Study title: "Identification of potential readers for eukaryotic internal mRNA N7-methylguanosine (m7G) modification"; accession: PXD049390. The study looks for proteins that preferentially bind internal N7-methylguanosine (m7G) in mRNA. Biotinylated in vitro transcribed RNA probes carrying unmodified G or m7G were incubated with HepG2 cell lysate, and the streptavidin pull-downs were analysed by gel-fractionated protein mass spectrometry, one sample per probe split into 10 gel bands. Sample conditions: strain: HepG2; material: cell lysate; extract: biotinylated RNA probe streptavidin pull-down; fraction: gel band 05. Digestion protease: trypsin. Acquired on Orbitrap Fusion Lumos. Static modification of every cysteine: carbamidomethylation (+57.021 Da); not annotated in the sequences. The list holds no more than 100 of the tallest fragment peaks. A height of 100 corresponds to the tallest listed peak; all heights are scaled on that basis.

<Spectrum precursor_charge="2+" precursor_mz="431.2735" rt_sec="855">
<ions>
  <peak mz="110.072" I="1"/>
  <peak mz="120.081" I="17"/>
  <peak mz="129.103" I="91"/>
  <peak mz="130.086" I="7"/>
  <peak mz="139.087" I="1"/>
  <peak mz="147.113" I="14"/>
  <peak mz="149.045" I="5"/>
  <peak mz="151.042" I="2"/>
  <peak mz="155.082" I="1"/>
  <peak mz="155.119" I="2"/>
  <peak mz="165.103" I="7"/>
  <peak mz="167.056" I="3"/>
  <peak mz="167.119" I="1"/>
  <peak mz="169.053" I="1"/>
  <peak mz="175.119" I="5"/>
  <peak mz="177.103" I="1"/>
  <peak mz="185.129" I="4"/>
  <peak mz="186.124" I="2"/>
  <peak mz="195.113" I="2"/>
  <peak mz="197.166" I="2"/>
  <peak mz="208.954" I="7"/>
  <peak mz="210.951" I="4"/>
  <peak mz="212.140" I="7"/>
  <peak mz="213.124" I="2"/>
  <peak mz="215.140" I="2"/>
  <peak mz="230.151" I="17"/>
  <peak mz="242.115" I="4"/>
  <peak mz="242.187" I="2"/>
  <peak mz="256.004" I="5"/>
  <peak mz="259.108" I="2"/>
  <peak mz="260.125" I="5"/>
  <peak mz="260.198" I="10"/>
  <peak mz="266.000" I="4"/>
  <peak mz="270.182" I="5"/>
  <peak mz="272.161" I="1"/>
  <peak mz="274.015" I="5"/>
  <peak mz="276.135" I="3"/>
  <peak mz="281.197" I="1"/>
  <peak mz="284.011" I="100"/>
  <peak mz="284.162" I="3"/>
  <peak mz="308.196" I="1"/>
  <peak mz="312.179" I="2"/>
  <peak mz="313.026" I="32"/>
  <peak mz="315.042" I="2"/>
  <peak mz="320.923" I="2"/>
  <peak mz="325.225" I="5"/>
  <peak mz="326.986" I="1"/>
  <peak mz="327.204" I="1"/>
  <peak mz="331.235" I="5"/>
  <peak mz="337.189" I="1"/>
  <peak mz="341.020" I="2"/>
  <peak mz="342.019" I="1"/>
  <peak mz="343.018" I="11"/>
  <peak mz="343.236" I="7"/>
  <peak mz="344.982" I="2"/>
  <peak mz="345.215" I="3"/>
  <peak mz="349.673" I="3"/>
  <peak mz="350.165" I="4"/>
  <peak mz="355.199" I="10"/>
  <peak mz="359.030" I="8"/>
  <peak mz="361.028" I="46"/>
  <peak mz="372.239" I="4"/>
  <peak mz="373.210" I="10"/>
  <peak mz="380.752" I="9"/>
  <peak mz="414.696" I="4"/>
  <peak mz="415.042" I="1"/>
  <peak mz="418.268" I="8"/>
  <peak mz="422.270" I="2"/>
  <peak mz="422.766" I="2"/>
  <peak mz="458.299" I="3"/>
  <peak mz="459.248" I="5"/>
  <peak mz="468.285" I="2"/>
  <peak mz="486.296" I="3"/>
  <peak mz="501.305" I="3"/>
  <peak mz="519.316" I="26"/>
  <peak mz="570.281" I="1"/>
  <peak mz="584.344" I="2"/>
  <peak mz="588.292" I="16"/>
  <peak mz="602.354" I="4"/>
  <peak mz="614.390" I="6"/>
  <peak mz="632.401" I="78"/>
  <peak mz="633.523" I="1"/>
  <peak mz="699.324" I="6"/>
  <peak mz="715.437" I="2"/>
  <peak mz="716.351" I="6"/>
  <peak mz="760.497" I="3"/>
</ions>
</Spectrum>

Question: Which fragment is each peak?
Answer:
y1-H2O: 129.10
y1-NH3: 130.09
y1: 147.11
b2-H2O: 212.14
b2-NH3: 213.12
b2: 230.15
internal TSA-H2O: 242.12
y2-H2O: 242.19
internal TSA: 260.13
y2: 260.20
internal SAL: 272.16
b3-H2O: 325.23
y3: 331.24
b3: 343.24
y7-NH3^2: 372.24
internal LTSA: 373.21
y7^2: 380.75
y4: 418.27
precursor-H2O^2: 422.27
precursor-NH3^2: 422.77
y5-H2O: 501.31
y5: 519.32
b6-H2O: 584.34
b6: 602.35
y6-H2O: 614.39
y6: 632.40
b7: 715.44
y7: 760.50

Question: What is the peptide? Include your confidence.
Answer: TKLTSALK
Conf.: 0.99
Could also be: none in contention

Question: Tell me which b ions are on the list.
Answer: b2, b3, b6 and b7.